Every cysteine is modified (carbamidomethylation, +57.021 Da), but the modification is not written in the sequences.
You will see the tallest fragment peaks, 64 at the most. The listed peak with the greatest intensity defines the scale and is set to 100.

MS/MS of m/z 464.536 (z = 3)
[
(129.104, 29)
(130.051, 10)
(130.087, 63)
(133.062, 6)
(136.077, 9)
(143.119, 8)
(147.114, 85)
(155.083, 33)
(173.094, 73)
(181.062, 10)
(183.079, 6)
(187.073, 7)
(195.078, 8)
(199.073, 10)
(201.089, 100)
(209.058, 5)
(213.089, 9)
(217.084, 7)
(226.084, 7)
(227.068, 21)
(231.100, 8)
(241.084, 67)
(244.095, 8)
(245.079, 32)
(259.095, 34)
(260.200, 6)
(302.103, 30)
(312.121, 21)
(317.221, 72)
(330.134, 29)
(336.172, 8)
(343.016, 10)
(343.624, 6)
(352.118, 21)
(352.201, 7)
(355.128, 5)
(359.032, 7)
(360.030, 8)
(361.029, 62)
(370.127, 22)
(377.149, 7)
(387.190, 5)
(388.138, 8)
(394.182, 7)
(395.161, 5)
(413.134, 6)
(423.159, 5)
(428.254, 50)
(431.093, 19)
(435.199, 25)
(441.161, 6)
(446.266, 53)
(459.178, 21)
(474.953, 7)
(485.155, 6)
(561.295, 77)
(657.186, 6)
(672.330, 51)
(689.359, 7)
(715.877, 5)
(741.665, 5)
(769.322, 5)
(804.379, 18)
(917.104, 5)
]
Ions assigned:
mz,ion
147.114,y1
260.200,y2
317.221,y3
446.266,y4
561.295,y5
689.359,y6
804.379,y7
201.089,b2
330.134,b3
459.178,b4
129.104,y1-H2O
130.087,y1-NH3
428.254,y4-H2O
672.330,y6-NH3
336.172,y6-H2O 2+
394.182,y7-NH3 2+
183.079,b2-H2O
312.121,b3-H2O
441.161,b4-H2O
173.094,a2
187.073,internal EG
217.084,internal ED-CO
227.068,internal ED-H2O
231.100,internal EE-CO
241.084,internal EE-H2O
244.095,internal DQ
245.079,internal ED
259.095,internal EE
302.103,internal DEG
370.127,internal EEE-H2O
388.138,internal EEE
Proposed sequence: AEEEEDQDEGIK
Certainty: 99%
Could also be: none in contention
Modified residues: none | Formula: C55H86N14O28 | Bonds covered: 10 of 11 | Precursor neutral mass: 1390.586 Da

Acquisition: The specimen is from Homo sapiens. Proteolytic enzyme: trypsin. Precursor fragmentation: HCD.